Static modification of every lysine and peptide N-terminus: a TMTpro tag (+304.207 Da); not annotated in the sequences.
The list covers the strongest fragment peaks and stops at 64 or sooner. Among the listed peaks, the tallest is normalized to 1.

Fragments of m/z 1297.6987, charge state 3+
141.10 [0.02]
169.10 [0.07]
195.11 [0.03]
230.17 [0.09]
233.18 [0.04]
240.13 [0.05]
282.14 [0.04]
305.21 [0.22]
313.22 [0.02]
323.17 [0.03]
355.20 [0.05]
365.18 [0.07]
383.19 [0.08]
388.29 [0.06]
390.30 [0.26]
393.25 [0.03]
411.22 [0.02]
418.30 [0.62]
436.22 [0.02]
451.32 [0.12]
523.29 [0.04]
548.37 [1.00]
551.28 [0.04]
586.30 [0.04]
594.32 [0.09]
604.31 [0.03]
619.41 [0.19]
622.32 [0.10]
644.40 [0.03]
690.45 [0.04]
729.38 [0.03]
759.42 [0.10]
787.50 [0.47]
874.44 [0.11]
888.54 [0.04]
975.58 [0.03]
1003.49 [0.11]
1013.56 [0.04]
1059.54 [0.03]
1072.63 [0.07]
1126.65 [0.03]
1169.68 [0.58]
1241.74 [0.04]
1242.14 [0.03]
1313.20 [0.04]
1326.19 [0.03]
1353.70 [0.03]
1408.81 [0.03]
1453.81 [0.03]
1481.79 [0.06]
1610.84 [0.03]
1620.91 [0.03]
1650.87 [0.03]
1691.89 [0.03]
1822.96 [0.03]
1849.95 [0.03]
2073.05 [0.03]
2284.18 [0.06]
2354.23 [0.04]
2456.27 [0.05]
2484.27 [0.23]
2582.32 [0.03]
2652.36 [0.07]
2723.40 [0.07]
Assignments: 451.32 [y1], 548.37 [y2], 619.41 [y3], 690.45 [y4], 787.50 [y5], 888.54 [y6], 975.58 [y7], 1072.63 [y8], 1169.68 [y9], 1408.81 [y12], 418.30 [b1], 644.40 [b3], 759.42 [b4], 874.44 [b5], 1003.49 [b6], 2073.05 [b18], 2354.23 [b21], 1242.14 [b22++], 1326.19 [b24++], 390.30 [a1], 141.10 [internal PA-CO], 169.10 [internal PA], 195.11 [internal PP], 240.13 [internal APA], 282.14 [internal PPS], 383.19 [internal PPST], 411.22 [internal PLAE], 551.28 [internal PPSTPA], 305.21 [tag ion]
Rank 1: LPEDDEPPARPPAPAGASPLAEPAAPPSTPAAPK [high]
Modified residues: only the fixed ones | Calculated monoisotopic mass: 3890.0711 Da | Precursor mass error: +0.8 ppm | Intensity explained: 72% | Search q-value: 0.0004 | Neutral mass: 3890.074 Da

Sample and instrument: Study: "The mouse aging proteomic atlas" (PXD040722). The sample was taken from Mus musculus. Sample conditions: strain: C57BL/6J; genotype: wild type; mixed in run: ages 6, 15, 24 and 30 months. The proteins underwent trypsin digestion. The mass spectrometer used for acquisition was Orbitrap Fusion Lumos.